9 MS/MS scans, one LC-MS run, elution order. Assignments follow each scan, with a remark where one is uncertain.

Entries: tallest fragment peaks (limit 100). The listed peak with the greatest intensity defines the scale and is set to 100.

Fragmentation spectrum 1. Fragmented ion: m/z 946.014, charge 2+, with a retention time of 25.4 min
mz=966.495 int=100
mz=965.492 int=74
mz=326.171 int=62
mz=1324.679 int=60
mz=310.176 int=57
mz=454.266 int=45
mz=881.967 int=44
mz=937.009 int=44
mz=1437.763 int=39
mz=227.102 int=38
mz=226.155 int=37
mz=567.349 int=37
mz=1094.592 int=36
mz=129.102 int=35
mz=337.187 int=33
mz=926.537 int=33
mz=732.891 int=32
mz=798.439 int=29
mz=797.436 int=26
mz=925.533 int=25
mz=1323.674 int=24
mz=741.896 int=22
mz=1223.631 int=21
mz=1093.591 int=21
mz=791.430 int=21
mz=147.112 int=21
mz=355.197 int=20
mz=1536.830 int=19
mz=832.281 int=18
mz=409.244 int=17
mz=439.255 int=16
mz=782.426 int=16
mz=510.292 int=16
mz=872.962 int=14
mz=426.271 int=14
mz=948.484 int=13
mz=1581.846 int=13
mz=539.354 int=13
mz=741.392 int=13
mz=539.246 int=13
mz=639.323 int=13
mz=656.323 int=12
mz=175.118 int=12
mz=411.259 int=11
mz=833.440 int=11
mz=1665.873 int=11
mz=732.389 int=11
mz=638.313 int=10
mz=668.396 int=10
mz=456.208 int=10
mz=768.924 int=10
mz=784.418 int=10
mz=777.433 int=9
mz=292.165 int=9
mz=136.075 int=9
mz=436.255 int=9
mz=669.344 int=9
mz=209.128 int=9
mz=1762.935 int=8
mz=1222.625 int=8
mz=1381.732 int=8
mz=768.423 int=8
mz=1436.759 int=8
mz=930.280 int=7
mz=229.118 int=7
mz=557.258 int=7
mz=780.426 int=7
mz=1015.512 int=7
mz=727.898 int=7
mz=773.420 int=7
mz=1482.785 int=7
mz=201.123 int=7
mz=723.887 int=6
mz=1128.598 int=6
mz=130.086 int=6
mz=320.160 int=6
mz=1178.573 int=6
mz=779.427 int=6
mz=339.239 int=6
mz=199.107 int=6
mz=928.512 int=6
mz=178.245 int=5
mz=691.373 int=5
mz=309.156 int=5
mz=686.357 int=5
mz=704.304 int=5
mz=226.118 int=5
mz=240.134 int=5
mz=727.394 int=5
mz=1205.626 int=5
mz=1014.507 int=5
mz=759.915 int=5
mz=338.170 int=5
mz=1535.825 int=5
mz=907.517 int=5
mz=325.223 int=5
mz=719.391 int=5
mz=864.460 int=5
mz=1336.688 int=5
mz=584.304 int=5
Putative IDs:
- ILNP(+15.99)LSHHDARTPIYK 0.20
- ILP(+15.99)NLSHHDARTPIYK 0.05
- none of these 0.75
The peaks leave doubt about the order of one residue pair.
Matched peaks (first sequence): y1 147.11, y2 310.18, y11 1324.68, y12 1437.76, y12 2+ 719.39, b4 454.27, b5 567.35, b7 791.43, b8 928.51, b12 2+ 686.36, b14 1581.85, b15 2+ 872.96, y1-H2O 129.10, y1-NH3 130.09, y2-H2O 292.17, b4-H2O 436.26, b7-H2O 773.42, b14-H2O 2+ 782.43, b15-NH3 2+ 864.46, a4 426.27, a5 539.35, precursor-H2O 2+ 937.01, imm Y 136.08

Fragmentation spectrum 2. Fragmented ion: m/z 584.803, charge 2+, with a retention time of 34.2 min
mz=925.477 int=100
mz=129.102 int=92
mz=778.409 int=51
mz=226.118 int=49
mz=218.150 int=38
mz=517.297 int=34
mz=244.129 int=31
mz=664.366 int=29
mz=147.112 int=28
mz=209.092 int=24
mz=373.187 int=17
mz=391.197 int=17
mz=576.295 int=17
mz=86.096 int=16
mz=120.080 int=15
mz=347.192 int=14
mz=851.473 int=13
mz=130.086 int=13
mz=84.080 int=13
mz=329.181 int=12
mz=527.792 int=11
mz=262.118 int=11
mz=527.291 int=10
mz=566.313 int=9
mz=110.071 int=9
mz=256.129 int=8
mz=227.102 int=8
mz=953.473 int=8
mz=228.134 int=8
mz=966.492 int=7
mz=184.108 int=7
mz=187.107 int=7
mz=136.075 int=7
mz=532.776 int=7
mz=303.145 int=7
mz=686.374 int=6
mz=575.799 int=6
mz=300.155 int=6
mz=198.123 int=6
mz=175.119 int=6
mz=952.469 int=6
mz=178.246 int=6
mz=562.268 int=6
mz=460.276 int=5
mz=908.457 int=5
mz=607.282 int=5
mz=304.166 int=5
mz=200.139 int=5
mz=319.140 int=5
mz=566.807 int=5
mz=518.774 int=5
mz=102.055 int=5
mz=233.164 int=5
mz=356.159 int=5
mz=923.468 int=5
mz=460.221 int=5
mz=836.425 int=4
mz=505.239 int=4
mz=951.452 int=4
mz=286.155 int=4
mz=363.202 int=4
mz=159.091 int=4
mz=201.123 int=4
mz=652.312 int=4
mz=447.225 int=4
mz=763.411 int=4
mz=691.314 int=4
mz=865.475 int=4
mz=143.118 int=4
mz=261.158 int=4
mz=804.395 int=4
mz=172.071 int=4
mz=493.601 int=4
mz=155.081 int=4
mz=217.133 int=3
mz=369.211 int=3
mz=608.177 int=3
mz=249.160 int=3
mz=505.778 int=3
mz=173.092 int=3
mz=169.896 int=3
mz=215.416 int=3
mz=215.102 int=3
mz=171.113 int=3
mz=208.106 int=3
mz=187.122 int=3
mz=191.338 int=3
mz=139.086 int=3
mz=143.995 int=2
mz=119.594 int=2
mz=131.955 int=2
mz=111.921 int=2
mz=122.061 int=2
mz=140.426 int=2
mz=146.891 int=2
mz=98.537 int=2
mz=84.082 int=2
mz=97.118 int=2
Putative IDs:
- DKFNFGLEAK 0.99
Matched peaks: y1 147.11, y2 218.15, y3 347.19, y4 460.28, y5 517.30, y6 664.37, y7 778.41, y8 925.48, y9 2+ 527.29, b2 244.13, b3 391.20, b4 505.24, b5 652.31, b8 951.45, y1-H2O 129.10, y1-NH3 130.09, y2-H2O 200.14, y2-NH3 201.12, y3-H2O 329.18, y8-NH3 908.46, y9-NH3 2+ 518.77, b2-H2O 226.12, b2-NH3 227.10, b3-H2O 373.19, b6-H2O 691.31, a3 363.20, precursor-H2O 2+ 575.80, precursor-NH3 2+ 576.30, internal-GL-CO 143.12, internal-GL 171.11, internal-FN 262.12, internal-GLE 300.16, internal-NFG 319.14, internal-FGLE 447.23, imm K-NH3 84.08, imm L/I 86.10, imm E 102.06, imm F 120.08, y9 2+ iso1 527.79

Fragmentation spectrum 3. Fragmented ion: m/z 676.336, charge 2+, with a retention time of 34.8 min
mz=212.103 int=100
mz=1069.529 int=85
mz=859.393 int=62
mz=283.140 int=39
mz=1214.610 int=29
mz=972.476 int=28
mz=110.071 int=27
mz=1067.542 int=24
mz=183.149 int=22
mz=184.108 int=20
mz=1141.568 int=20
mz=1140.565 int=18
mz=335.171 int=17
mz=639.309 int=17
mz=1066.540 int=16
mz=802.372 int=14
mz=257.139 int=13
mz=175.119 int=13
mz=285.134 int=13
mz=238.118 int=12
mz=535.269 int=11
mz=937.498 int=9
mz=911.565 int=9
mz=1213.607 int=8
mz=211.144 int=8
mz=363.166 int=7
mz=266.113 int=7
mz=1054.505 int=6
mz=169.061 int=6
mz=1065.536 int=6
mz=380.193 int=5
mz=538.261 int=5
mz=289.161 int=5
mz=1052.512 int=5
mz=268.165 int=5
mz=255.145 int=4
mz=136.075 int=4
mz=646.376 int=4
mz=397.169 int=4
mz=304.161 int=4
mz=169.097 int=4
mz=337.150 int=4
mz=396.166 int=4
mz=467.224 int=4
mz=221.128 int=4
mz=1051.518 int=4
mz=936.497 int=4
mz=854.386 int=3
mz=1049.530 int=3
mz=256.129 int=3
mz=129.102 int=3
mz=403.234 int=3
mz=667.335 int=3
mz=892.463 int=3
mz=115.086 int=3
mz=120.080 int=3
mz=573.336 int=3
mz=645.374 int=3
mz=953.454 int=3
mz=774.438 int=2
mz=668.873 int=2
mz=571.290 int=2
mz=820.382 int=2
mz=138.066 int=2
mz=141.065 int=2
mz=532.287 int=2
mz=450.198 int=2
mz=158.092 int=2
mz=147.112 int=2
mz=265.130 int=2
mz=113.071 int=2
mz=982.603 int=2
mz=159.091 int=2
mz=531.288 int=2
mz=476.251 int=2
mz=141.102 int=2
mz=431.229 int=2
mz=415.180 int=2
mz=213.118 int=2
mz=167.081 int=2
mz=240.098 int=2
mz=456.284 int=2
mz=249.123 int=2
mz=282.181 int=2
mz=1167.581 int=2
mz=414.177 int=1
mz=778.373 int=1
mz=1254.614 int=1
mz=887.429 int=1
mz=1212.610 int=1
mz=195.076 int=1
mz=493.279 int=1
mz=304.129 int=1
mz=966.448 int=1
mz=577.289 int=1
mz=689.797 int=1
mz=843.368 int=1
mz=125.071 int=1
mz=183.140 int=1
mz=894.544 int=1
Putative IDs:
- (+26.02)-ANAPIGYTAYER 0.70
- none of these 0.30
Matched peaks: y1 175.12, y2 304.16, y3 467.22, y4 538.26, y5 639.31, y6 802.37, y7 859.39, y8 972.48, y9 1069.53, y9 2+ 535.27, y10 1140.57, y11 1254.61, b2 212.10, b3 283.14, b4 380.19, b5 493.28, y1-NH3 158.09, y3-NH3 450.20, y9-H2O 1051.52, y9-NH3 1052.51, b2-NH3 195.08, b3-H2O 265.13, b3-NH3 266.11, b4-NH3 363.17, b5-NH3 476.25, b6-H2O 532.29, a2 184.11, a3 255.15, precursor-H2O 2+ 667.34, internal-AP-CO 141.10, internal-AP 169.10, internal-PI-CO 183.15, internal-PI 211.14, internal-PIG 268.17, internal-API 282.18, internal-PIGY 431.23, imm Y 136.08, y10 iso1 1141.57

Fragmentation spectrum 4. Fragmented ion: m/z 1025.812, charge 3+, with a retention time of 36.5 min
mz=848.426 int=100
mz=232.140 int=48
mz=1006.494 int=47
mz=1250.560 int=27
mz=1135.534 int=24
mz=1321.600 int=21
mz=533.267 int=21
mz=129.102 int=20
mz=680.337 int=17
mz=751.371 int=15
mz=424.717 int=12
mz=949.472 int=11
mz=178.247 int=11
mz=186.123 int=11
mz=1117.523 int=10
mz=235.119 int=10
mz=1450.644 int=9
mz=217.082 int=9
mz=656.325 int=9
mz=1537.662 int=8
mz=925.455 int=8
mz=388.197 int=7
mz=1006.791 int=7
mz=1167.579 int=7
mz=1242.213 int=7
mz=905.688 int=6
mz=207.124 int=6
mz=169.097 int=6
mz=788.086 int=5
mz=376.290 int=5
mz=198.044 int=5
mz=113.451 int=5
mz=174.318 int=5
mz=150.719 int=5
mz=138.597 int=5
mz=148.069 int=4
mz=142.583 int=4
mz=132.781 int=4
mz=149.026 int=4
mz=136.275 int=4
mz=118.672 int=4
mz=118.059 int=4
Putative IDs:
- GKW(+15.99)TTPHTIESGLNSEADEGTPAFSVDGR 0.70
- none of these 0.30
Matched peaks: y2 232.14, y5 533.27, y6 680.34, y7 751.37, y8 848.43, y8 2+ 424.72, y9 949.47, y10 1006.49, y11 1135.53, y12 1250.56, y13 1321.60, y14 1450.64, y15 1537.66, b2 186.12, b3 388.20, b8 925.46, b10 1167.58, b12 2+ 656.33, y11-H2O 1117.52, b2-NH3 169.10, internal-PH-CO 207.12, internal-ES 217.08, internal-PH 235.12

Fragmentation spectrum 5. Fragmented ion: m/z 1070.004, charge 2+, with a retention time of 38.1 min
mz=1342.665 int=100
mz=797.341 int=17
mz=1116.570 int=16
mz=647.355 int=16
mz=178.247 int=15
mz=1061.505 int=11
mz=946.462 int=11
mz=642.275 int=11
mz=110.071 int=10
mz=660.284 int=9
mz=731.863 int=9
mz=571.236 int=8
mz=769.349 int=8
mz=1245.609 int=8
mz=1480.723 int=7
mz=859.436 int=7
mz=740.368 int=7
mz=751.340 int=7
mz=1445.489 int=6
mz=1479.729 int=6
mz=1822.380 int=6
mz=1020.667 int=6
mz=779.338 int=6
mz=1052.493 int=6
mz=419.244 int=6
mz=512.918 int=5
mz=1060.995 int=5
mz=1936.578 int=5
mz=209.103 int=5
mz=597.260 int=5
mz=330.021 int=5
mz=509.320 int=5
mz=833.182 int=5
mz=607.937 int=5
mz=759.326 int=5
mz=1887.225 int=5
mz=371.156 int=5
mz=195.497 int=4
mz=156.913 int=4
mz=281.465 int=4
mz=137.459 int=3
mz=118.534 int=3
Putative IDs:
- EATTDAAHPEGISPDVELMR 0.90
Matched peaks: y3 419.24, y5 647.36, y7 859.44, y8 946.46, y10 1116.57, y11 1245.61, y12 1342.67, y13 1479.73, y13 2+ 740.37, b7 660.28, b8 797.34, y13-NH3 2+ 731.86, b6-H2O 571.24, b7-H2O 642.28, b8-H2O 779.34, a8 769.35, precursor-H2O 2+ 1061.00, internal-AH 209.10, imm H 110.07, precursor-H2O 2+ iso1 1061.51, y13 iso1 1480.72

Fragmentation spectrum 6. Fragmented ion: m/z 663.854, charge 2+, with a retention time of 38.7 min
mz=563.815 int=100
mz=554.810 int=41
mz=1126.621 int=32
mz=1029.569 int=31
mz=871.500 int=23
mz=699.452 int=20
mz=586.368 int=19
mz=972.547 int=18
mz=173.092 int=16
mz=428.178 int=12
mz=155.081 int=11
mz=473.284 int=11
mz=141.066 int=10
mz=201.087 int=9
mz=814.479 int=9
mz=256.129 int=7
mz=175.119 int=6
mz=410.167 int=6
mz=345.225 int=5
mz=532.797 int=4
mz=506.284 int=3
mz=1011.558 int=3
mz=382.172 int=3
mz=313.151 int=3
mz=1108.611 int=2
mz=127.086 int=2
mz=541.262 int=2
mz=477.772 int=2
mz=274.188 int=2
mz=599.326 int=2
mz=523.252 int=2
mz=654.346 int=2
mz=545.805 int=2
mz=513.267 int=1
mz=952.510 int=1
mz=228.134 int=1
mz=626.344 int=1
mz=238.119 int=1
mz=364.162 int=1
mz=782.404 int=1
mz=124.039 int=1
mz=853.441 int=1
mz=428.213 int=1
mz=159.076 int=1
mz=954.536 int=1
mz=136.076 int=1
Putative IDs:
- GE(+14.02)PGTGDIIQAVR 0.90
Matched peaks: y1 175.12, y2 274.19, y3 345.23, y4 473.28, y5 586.37, y6 699.45, y7 814.48, y8 871.50, y9 972.55, y10 1029.57, y11 1126.62, y11 2+ 563.82, b2 201.09, y9-H2O 954.54, y9-H2O 2+ 477.77, y10-H2O 1011.56, y10-H2O 2+ 506.28, y11-H2O 1108.61, y11-H2O 2+ 554.81, y12-H2O 2+ 626.34, a2 173.09, internal-PG-CO 127.09, internal-GT-H2O 141.07, internal-PG 155.08, internal-GT 159.08, internal-PGT-H2O 238.12, internal-PGT 256.13, internal-PGTG 313.15, internal-PGTGD 428.18, internal-PGTGDI 541.26

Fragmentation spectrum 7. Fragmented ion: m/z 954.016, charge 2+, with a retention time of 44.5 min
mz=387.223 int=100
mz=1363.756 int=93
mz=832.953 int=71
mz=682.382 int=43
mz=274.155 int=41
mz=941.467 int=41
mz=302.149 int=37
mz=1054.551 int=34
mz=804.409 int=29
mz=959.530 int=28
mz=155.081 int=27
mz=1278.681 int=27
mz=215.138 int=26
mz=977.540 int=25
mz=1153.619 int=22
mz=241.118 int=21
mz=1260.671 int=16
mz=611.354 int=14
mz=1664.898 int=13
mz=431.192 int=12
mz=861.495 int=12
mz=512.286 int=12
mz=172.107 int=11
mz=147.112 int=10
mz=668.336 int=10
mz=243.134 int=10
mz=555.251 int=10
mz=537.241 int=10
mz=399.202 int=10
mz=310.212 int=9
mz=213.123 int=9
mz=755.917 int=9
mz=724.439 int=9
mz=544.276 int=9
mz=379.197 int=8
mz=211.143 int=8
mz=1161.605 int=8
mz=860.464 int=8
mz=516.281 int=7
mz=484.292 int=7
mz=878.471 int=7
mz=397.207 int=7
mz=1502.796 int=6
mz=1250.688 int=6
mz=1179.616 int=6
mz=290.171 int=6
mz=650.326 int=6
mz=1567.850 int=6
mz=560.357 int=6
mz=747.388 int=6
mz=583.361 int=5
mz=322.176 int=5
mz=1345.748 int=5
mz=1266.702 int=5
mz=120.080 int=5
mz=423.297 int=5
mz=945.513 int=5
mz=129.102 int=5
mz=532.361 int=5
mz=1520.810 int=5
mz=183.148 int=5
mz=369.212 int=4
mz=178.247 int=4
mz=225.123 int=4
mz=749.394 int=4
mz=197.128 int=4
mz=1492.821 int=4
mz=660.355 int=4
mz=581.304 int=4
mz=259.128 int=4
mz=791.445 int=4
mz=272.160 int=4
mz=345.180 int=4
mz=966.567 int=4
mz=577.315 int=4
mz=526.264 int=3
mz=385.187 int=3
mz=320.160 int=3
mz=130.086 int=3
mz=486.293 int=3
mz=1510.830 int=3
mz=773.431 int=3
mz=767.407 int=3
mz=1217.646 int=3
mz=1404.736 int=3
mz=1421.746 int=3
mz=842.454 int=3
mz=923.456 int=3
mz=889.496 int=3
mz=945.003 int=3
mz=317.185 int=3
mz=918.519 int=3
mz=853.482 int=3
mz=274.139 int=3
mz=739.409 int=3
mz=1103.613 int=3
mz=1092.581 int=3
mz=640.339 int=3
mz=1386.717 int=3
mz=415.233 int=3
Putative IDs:
- ELPGFPIVLHGSSSVPE(+14.02)K 0.90
Matched peaks: y1 147.11, y2 290.17, y3 387.22, y4 486.29, y6 660.36, y7 747.39, y8 804.41, y9 941.47, y10 1054.55, y11 1153.62, y11 2+ 577.32, y12 1266.70, y13 1363.76, y13 2+ 682.38, y14 1510.83, y14 2+ 755.92, y15 1567.85, y16 1664.90, y16 2+ 832.95, y17 2+ 889.50, b2 243.13, b4 397.21, b5 544.28, b8 853.48, b9 966.57, b14 1421.75, b15 1520.81, y1-H2O 129.10, y1-NH3 130.09, y2-H2O 272.16, y3-H2O 369.21, y9-H2O 923.46, y13-H2O 1345.75, y14-H2O 1492.82, b2-H2O 225.12, b3-H2O 322.18, b4-H2O 379.20, b5-H2O 526.26, b15-H2O 1502.80, a2 215.14, a5 516.28, precursor-H2O 2+ 945.00, internal-PG 155.08, internal-LP-CO 183.15, internal-VP 197.13, internal-LP 211.14, internal-PE(+14.02)-CO 213.12, internal-PE(+14.02) 241.12, internal-SSV 274.14, internal-PGF 302.15, internal-PIV 310.21, internal-PGFP 399.20, internal-LPGF 415.23, internal-PIVL 423.30, internal-PGFPI 512.29, internal-PIVLH 560.36, internal-PGFPIV 611.35, imm F 120.08

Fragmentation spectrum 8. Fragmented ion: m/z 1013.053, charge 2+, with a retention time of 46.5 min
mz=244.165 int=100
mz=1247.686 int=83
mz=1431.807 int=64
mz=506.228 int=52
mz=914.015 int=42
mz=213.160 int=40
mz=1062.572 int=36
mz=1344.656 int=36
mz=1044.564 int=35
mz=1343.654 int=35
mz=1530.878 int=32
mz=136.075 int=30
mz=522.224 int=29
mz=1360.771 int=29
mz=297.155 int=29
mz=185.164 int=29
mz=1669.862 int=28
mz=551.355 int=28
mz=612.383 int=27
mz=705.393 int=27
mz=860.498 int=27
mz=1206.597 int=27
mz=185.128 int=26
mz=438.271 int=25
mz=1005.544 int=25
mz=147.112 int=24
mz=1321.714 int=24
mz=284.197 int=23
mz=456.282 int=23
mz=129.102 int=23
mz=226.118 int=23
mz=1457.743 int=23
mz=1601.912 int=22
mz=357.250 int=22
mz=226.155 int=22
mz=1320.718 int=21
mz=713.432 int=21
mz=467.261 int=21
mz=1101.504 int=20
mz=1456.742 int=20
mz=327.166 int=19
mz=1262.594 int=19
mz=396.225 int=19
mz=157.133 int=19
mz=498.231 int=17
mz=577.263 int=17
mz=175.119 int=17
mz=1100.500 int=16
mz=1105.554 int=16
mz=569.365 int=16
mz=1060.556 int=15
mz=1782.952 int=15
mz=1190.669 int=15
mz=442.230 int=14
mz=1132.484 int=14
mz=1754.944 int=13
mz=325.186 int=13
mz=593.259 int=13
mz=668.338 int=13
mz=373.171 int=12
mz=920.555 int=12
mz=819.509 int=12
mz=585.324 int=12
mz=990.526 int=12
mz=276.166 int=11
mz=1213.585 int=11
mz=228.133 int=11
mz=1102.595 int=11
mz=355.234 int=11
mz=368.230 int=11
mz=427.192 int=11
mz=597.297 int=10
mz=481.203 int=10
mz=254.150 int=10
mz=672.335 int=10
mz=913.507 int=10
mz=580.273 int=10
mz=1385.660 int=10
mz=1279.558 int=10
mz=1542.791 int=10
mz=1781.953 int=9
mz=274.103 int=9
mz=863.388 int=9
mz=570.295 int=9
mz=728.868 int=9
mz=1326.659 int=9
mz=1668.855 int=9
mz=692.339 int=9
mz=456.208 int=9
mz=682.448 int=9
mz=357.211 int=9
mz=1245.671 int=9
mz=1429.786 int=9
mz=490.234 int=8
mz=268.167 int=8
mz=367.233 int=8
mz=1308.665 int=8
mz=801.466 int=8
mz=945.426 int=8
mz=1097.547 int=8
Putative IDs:
- AIVATLLHTDGLS(+27.99)YGQLPK 0.85
- none of these 0.15
Matched peaks: y1 147.11, y2 244.17, y3 357.25, y6 705.39, y9 990.53, y10 1105.55, y11 1206.60, y12 1343.65, y12 2+ 672.34, y13 1456.74, y13 2+ 728.87, b2 185.13, b3 284.20, b4 355.23, b5 456.28, b6 569.37, b7 682.45, b8 819.51, b9 920.56, b13 1320.72, b16 1668.86, b17 1781.95, y1-H2O 129.10, y2-H2O 226.16, b5-H2O 438.27, b6-H2O 551.36, a2 157.13, internal-TDG 274.10, internal-GQLP 396.23, imm Y 136.08, b13 iso1 1321.71, y12 iso1 1344.66, y13 iso1 1457.74, b17 iso1 1782.95

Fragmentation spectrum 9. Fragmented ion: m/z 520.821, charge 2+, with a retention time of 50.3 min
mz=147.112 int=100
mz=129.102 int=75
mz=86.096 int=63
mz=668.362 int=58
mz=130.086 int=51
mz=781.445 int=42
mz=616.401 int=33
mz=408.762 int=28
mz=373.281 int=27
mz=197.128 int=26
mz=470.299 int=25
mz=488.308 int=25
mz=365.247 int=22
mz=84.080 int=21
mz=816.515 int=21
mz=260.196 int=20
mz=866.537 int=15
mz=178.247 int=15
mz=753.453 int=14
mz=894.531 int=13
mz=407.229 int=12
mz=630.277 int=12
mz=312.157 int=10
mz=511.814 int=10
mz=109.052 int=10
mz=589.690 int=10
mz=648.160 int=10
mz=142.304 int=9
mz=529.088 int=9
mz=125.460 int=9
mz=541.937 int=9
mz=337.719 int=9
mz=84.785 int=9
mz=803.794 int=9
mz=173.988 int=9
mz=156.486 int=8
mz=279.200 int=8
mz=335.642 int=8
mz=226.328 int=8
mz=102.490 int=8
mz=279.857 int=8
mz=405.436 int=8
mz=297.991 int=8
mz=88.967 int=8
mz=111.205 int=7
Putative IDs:
- (-18.01)-ELSLKDLLK 0.75
- none of these 0.25
Matched peaks: y1 147.11, y2 260.20, y3 373.28, y4 488.31, y5 616.40, y6 2+ 365.25, y7 816.52, y7 2+ 408.76, b3 312.16, b6 668.36, b7 781.45, b8 894.53, y1-H2O 129.10, y1-NH3 130.09, y4-H2O 470.30, b4-H2O 407.23, a2 197.13, a7 753.45, a8 866.54, precursor-H2O 2+ 511.81, imm K-NH3 84.08, imm L/I 86.10

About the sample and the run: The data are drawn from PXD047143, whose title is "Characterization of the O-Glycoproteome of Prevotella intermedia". This sample is of Prevotella intermedia ATCC 25611 = DSM 20706 origin. Experimental condition: strain: ATCC 25611. The sample was digested using trypsin. Data were collected on Orbitrap Fusion Lumos.